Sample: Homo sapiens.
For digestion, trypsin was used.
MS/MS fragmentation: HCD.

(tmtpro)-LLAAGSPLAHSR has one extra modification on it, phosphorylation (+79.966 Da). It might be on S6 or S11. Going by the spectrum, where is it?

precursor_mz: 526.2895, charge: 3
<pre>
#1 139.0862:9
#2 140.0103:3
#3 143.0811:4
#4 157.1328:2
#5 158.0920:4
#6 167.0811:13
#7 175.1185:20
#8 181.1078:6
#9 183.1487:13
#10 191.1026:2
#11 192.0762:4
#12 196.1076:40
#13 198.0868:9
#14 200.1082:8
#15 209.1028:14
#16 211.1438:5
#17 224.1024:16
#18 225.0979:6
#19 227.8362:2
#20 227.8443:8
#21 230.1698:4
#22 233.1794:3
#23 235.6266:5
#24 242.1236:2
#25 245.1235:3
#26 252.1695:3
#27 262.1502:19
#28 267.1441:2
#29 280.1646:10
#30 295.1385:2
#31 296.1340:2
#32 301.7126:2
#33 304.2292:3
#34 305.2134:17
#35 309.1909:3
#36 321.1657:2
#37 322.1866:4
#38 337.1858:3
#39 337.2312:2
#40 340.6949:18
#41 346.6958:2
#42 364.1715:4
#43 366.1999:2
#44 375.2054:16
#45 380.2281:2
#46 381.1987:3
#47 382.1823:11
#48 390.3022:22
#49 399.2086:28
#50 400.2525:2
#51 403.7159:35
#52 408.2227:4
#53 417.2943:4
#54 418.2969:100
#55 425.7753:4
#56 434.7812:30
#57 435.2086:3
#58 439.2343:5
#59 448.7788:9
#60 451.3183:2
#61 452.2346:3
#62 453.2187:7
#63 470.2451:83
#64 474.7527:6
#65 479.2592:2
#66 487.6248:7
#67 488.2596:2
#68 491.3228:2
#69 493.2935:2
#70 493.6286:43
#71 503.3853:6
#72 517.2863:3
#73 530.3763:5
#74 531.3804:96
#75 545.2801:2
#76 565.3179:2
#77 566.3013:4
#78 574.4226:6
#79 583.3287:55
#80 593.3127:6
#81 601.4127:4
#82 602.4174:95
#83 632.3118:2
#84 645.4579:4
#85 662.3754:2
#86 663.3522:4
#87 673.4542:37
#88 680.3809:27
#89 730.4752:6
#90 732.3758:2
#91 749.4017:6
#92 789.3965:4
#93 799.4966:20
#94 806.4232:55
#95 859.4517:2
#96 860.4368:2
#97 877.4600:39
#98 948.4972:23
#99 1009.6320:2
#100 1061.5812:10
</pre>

The site is S6: (tmtpro)-LLAAGS(ph)PLAHSR. The observation of y3 at 399.2086, y4 at 470.2451 and y5 at 583.3287 is consistent with S6 and inconsistent with S11.

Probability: 99%
What each peak is: {"y1": 175.1185, "y2": 262.1502, "y3": 399.2086, "y3++": 200.1082, "y4": 470.2451, "y4++": 235.6266, "y5": 583.3287, "y6": 680.3809, "y6++": 340.6949, "b1": 418.2969, "b2": 531.3804, "b3": 602.4174, "b4": 673.4542, "b5": 730.4752, "y1-NH3": 158.0920, "y2-NH3": 245.1235, "y3-H2O": 381.1987, "y3-NH3": 382.1823, "y3-H2O++": 191.1026, "y4-H2O": 452.2346, "y4-NH3": 453.2187, "y5-H2O": 565.3179, "y5-NH3": 566.3013, "y6-H2O": 662.3754, "y6-NH3": 663.3522, "y7-H3PO4": 749.4017, "y7-H3PO4++": 375.2054, "y8-H3PO4": 806.4232, "y8-H3PO4++": 403.7159, "y9-H3PO4": 877.4600, "y9-H3PO4++": 439.2343, "y10-H3PO4": 948.4972, "y10-H3PO4++": 474.7527, "y11-H3PO4": 1061.5812, "b6-H3PO4": 799.4966, "b8-H3PO4": 1009.6320, "a1": 390.3022, "a2": 503.3853, "a3": 574.4226, "a4": 645.4579, "prec-H3PO4+++": 493.6286, "int AA": 143.0811, "int AH-CO": 181.1078, "int PL-CO": 183.1487, "int AH": 209.1028, "int PL": 211.1438, "int HS": 225.0979, "int AHS": 296.1340, "int LAH": 322.1866, "cleaved tag": 305.2134}